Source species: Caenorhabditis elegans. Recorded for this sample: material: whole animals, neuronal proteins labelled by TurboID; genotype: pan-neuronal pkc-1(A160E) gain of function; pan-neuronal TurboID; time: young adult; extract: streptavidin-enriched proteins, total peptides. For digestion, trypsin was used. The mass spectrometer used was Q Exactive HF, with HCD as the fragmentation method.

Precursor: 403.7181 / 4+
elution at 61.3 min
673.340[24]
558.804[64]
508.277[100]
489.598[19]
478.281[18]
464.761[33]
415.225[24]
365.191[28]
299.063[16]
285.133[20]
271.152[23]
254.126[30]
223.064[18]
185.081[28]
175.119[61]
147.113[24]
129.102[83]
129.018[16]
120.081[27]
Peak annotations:
175.12  y1
673.34  y5
415.23  y6++
464.76  y7++
508.28  y8++
558.80  y9++
271.15  b2
254.13  b2-NH3
Rank 1: NRPQTSVRPQC[+57.0215]LR
Confidence: near certain
Formula: C65H114N26O20S
Monoisotopic mass: 1610.8423 Da
Cleavages seen: 7 of 12
Precursor neutral mass: 1610.843 Da
Stretches of unproven order: N1-R2, P3-Q4, P9-L12